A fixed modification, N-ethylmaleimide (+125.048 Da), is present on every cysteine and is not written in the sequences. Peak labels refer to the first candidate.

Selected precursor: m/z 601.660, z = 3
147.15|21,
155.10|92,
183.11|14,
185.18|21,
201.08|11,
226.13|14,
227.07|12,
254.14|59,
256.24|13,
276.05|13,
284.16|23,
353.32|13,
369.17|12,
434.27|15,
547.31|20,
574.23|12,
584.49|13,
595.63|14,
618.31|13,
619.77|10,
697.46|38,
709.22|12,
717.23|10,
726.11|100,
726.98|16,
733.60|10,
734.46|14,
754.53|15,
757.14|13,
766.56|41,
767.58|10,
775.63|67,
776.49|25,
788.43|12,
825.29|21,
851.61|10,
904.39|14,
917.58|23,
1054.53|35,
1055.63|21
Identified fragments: y1 = 147.15; b2 = 155.10; a3 = 226.13; b3 = 254.14; y2 = 276.05; b4 = 353.32; y4 = 434.27; y5 = 547.31; y10++ = 584.49; prec-H2O+++ = 595.63; b7-H2O = 618.31; y12++ = 697.46; y13++ = 726.11; y14-H2O++ = 766.56; y14++ = 775.63; y7 = 788.43; y15++ = 825.29; y8 = 917.58; y9 = 1054.53; y9 isotope = 1055.63
Proposed peptide: (+26)-AGVVGPELHEQLLSAEK 90%
Mods: an acetaldehyde adduct on the N-terminus; Share of listed intensity explained: 70%; Bonds covered: 12 of 16; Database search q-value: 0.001; Organism: Homo sapiens; Order taken from the database: A1-G2, P6-E7, Q11-L12, S14-A15

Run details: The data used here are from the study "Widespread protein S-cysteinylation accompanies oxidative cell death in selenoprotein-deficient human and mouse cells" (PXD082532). The study's record names Homo sapiens and Mus musculus. Digest: trypsin. Instrument: Orbitrap Fusion Lumos (fragmentation by HCD). Fragments were measured at unit resolution, so match them within 0.5 m/z.